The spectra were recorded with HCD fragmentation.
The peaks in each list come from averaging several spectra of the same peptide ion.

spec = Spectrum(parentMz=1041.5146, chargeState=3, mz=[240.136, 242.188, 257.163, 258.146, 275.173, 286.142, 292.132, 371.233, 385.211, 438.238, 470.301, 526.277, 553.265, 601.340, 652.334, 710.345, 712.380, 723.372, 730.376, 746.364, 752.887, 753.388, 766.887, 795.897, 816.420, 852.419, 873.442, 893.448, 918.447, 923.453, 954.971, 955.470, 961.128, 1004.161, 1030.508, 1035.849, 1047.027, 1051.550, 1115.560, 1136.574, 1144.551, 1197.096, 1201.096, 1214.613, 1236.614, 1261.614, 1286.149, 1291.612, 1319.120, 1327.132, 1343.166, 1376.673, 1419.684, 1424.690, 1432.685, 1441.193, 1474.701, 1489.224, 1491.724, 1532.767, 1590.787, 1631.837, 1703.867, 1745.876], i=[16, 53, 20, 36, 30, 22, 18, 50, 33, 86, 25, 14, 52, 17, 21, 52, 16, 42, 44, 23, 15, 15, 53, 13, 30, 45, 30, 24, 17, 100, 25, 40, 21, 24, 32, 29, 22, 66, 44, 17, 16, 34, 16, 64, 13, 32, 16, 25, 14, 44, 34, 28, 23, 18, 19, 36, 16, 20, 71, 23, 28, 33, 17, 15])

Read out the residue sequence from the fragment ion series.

The 3+ precursor ion, m/z 1041.5146, has neutral mass 3121.522 Da.

In the y series, reading runs from the C-terminus and begins at water plus a proton (19.018):
y2 275.173: +256.155 = a gap, perhaps K + Q
y3 438.238: +163.065 = Y
y4 553.265: +115.027 = D
y5 652.334: +99.069 = V
y6 723.372: +71.038 = A
y7 852.419: +129.047 = E
y8 923.453: +71.034 = A
y9 1051.550: +128.097 = K
y10 1214.613: +163.063 = Y
y12 1491.724: +277.111 = a gap, perhaps N + Y
y13 1590.787: +99.063 = V
y14 1703.867: +113.080 = L/I
Between the last y ion and the whole peptide (MH+): 1418.66 = an open gap

b series, N-terminal residue first, counted from a proton (1.007):
b2 242.188: +241.181 = a gap, perhaps K + L/I
b3 371.233: +129.045 = E
b4 470.301: +99.068 = V
b5 601.340: +131.039 = M
b7 893.448: +292.108 = a gap, perhaps E + Y
b8 1030.508: +137.060 = H
b9 1144.551: +114.043 = N
b10 1291.612: +147.061 = F
b11 1419.684: +128.072 = Q
b12 1532.767: +113.083 = L/I
b13 1631.837: +99.070 = V
b14 1745.876: +114.039 = N

b 1745.876 plus y 1214.613 differs from the neutral mass plus two protons by 163.05 = Y

Combined: <gap 241.181>EVM<gap 292.108>HNFQLVNYYKAEAVDY<gap 256.155>. These steps give only the mass of each gap. Read L as L or I.

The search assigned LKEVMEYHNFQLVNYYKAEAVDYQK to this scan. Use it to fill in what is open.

241.181: LK, 241.179 by calculation
292.108: EY, 292.106 by calculation
256.155: QK, 256.154 by calculation
Total: 3121.522 Da calculated, 3121.522 Da from the precursor.

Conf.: 99%
Fragment assignments: 923.453 -> y_8 | 438.238 -> y_3 | 1491.724 -> y_12 | 1051.550 -> y_9 | 1214.613 -> y_10 | 766.887 -> b_12^2+ | 242.188 -> b_2 | 710.345 -> b_11^2+ | 553.265 -> y_4 | 371.233 -> b_3 | 852.419 -> y_7 | 1115.560 -> y_18^2+ | 1327.132 -> y_21^2+ | 723.372 -> y_6 | 955.470 -> b_15^2+ iso1 | 258.146 -> y_2-NH3 | 1441.193 -> y_23^2+ | 1343.166 -> b_22^2+ | 1197.096 -> y_19^2+ | 1631.837 -> b_13 | 1261.614 -> y_20^2+ | 1030.508 -> b_8 | 275.173 -> y_2 | 873.442 -> b_14^2+ | 816.420 -> b_13^2+ | 1035.849 -> precursor-NH3^3+ | 1376.673 -> y_22^2+ | 1590.787 -> y_13 | 1291.612 -> b_10 | 470.301 -> b_4 | 954.971 -> b_15^2+ | 893.448 -> b_7 | 1419.684 -> b_11 | 746.364 -> y_12^2+ | 1532.767 -> b_12 | 1047.027 -> y_17^2+ | 286.142 -> int. AVD | 961.128 -> y_23^3+ | 652.334 -> y_5 | 257.163 -> y_2-H2O | 1432.685 -> y_23-NH3^2+ | 1424.690 -> b_23^2+ | 292.132 -> int. YQ | 601.340 -> b_5 | 1703.867 -> y_14 | 1144.551 -> b_9 | 1474.701 -> y_12-NH3 | 712.380 -> b_6-H2O | 1745.876 -> b_14 | 526.277 -> y_9^2+ | 795.897 -> y_13^2+